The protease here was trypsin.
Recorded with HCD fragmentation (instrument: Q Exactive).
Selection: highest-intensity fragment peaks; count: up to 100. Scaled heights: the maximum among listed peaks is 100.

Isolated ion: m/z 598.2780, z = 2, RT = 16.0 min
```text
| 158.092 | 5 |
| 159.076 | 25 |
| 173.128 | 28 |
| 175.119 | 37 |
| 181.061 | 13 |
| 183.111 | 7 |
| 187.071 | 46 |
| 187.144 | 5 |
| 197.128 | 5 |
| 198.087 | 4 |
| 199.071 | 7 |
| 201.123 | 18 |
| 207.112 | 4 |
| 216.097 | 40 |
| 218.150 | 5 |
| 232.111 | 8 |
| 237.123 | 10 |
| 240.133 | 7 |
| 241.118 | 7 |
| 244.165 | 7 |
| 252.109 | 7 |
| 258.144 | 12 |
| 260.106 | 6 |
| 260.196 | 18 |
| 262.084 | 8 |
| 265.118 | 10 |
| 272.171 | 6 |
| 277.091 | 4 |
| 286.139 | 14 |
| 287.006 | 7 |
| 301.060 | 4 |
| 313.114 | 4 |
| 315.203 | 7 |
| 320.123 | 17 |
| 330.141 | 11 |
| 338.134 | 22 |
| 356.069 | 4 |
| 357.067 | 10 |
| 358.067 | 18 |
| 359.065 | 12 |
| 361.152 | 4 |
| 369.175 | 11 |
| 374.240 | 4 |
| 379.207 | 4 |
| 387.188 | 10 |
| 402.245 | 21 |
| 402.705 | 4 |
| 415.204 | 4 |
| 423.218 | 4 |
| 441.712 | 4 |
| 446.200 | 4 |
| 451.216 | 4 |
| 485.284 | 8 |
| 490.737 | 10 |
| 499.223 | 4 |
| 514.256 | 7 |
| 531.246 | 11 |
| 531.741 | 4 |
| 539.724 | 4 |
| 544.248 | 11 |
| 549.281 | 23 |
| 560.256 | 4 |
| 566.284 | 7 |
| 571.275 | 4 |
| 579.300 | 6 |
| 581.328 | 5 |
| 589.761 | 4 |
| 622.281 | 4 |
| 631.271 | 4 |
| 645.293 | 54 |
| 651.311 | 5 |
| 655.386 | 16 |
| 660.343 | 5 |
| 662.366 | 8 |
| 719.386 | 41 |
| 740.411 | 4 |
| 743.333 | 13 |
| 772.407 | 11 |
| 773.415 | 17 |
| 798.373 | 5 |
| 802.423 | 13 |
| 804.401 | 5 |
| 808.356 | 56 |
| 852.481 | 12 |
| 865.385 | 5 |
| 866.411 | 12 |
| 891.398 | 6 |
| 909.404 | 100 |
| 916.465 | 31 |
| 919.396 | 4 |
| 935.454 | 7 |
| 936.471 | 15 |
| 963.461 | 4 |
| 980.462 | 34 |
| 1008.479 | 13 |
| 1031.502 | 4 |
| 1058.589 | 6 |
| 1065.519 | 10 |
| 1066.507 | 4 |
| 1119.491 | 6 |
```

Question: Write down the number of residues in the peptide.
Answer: The peptide has 11 residues.

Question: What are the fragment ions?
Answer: 175.119 (y1+ +R) | 402.245 (y4+ +GGL) | 549.281 (y5+ +M[Oxidation]) | 662.366 (y6+ +L) | 719.386 (y7+ +G) | 866.411 (y8+ +M[Oxidation]) | 980.462 (y9+ +N) | 490.737 (y9++) | 216.097 (b2+ +SQ) | 330.141 (b3+ +N) | 158.092 (y1-NH3+) | 485.284 (y5-CH4SO+) | 655.386 (y7-CH4SO+) | 802.423 (y8-CH4SO+) | 916.465 (y9-CH4SO+) | 198.087 (b2-H2O+) | 199.071 (b2-NH3+) | 313.114 (b3-NH3+) | 566.284 (precursor-CH4SO++) | 589.761 (precursor-NH3++) | 262.084 (internal-M[Oxidation]GG)

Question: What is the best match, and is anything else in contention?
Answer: SQNM[Oxidation]GLM[Oxidation]GGLR (prob. 90%)